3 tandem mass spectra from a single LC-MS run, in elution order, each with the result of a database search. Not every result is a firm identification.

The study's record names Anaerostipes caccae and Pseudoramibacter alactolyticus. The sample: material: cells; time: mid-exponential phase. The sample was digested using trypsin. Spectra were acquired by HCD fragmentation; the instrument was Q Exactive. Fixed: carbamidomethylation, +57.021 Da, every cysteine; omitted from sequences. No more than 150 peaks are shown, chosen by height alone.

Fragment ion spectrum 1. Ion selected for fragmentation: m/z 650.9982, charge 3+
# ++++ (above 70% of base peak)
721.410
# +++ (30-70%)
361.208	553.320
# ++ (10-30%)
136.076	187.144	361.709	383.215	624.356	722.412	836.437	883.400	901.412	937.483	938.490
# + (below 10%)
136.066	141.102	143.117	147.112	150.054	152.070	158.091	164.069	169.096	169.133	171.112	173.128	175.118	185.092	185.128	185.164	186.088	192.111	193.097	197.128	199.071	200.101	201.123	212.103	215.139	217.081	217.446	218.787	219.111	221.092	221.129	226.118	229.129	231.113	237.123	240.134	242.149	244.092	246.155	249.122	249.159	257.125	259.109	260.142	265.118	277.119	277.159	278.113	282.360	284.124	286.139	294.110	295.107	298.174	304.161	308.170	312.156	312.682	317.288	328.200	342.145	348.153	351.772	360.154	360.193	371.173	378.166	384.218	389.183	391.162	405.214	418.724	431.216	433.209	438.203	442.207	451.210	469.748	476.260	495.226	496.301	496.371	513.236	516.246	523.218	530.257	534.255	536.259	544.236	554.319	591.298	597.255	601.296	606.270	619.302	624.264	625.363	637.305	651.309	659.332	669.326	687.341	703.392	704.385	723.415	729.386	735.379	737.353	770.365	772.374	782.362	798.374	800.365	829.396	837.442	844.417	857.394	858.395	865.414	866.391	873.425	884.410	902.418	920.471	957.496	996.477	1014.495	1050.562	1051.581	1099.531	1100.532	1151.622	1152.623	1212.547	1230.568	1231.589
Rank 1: MKEFTYTITDPAGIHAR (confident)
Formula: C87H135N23O26S
Mass error: +3.0 ppm
Matched intensity: 78%
Annotated peaks:
  136.076 Y immonium
  141.102 int PA-CO
  143.117 int GI-CO
  158.091 y1-NH3
  169.096 int PA
  171.112 int GI
  175.118 y1
  186.088 b3-H2O^2
  187.144 int TI-CO
  192.111 y3^2
  197.128 int TI-H2O
  199.071 int TD-H2O
  215.139 int TI
  217.081 int TD
  221.129 int FT-CO
  226.118 int PAG
  229.129 y2-NH3
  231.113 int FT-H2O
  237.123 int TY-CO
  242.149 int AGI
  246.155 y2
  249.122 int FT
  259.109 int EF-H2O
  260.142 b2
  265.118 int TY
  277.119 int EF
  284.124 int DPA
  308.170 int GIH
  312.682 y6^2
  360.154 int EFT-H2O
  361.208 y7^2
  361.709 y7^2 M+1
  371.173 b3-H2O
  378.166 int EFT
  383.215 y3
  384.218 y3 M+1
  389.183 b3
  405.214 int KEF
  418.724 y8^2
  431.216 int TITD
  442.207 b7-H2O^2
  451.210 b7^2
  476.260 int PAGIH
  496.301 y4
  513.236 int FTYT
  536.259 b4
  553.320 y5
  554.319 y5 M+1
  624.356 y6
  625.363 y6 M+1
  637.305 b5
  704.385 y7-NH3
  721.410 y7
  722.412 y7 M+1
  723.415 y7 M+2
  772.374 a6
  800.365 b6
  836.437 y8
  837.442 y8 M+1
  844.417 b15-H2O^2
  883.400 b7-H2O
  884.410 b7-H2O M+1
  901.412 b7
  902.418 b7 M+1
  937.483 y9
  938.490 y9 M+1
  996.477 b8-H2O
  1014.495 b8
  1050.562 y10
  1151.622 y11
  1152.623 y11 M+1
  1212.547 b10-H2O
  1230.568 b10

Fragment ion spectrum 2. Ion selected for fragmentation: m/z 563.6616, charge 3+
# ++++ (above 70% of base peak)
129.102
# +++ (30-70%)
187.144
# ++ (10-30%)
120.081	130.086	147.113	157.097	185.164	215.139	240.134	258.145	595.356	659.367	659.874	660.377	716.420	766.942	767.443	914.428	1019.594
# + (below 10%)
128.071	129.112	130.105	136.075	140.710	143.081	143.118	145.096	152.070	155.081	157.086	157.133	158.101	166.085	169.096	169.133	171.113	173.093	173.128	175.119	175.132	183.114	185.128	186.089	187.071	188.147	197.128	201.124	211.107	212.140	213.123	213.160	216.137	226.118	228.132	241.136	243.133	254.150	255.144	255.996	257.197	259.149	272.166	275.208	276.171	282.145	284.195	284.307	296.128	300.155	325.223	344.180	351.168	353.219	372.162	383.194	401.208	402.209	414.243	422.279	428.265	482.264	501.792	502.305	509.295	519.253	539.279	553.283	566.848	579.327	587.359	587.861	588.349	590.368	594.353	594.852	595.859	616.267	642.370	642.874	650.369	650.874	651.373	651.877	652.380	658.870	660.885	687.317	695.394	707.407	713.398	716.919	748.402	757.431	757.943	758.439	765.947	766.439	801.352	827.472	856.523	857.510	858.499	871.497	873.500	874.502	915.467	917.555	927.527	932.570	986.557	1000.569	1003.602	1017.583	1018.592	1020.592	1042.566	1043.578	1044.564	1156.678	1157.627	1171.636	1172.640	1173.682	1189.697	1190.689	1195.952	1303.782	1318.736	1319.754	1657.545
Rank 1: GVTLEGISGLRP[+15.9949]AFKK (tentative)
Annotated peaks:
  120.081 F immonium
  129.102 a2
  129.112 R immonium
  130.086 y1-NH3
  130.105 a2 M+1
  143.118 int GI-CO
  147.113 y1
  157.097 b2
  158.101 b2 M+1
  171.113 int GI
  173.128 int VT-CO
  183.114 int VT-H2O
  187.071 int EG
  187.144 int TL-CO
  188.147 int TL-CO M+1
  197.128 int TL-H2O
  201.124 int VT
  215.139 int TL
  240.134 b3-H2O
  241.136 b3-H2O M+1
  243.133 int LE
  257.197 y2-H2O
  258.145 b3
  259.149 b3 M+1
  275.208 y2
  276.171 int FK
  282.145 int LEG-H2O
  300.155 int LEG
  344.180 int TLE
  353.219 b4-H2O
  414.243 int SGLR
  422.279 y3
  482.264 b5-H2O
  501.792 y9-NH3^2
  539.279 b6-H2O
  566.848 y10^2
  595.356 y11^2
  595.859 y11^2 M+1
  650.874 y12-H2O^2
  651.373 y12-H2O^2 M+1
  651.877 y12-H2O^2 M+2
  652.380 y12-H2O^2 M+3
  659.874 y12^2
  660.377 y12^2 M+1
  707.407 y13-H2O^2
  716.420 y13^2
  716.919 y13^2 M+1
  757.943 y14-H2O^2
  758.439 y14-NH3^2
  766.942 y14^2
  767.443 y14^2 M+1
  927.527 b10
  932.570 y8
  1019.594 y9
  1020.592 y9 M+1
  1189.697 y11
  1318.736 y12

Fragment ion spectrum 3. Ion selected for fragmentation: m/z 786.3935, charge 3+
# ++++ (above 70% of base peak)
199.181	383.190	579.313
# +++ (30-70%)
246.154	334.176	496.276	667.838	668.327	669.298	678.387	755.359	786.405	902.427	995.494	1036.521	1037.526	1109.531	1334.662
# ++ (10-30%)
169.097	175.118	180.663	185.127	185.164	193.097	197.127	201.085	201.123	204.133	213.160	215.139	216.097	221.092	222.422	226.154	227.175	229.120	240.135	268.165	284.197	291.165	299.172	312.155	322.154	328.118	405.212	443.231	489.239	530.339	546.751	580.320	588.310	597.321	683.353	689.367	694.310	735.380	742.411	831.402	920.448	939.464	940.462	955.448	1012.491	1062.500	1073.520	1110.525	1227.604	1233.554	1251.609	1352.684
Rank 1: GYIIAGEDGKTNTPGFFVAGDAR at M+1 (confident)
Formula: C105H158N28O34
Matched intensity: 27%
Annotated peaks:
  175.118 y1
  193.097 a2
  221.092 b2
  246.154 y2
  334.176 b3
  489.239 y5
  588.310 y6
  667.838 y13-H2O^2
  668.327 y13-NH3^2
  735.380 y7
  939.464 y9
  940.462 y9 M+1
  955.448 y19^2
  1036.521 y10
  1037.526 y10 M+1
  1251.609 y12
  1334.662 y13-H2O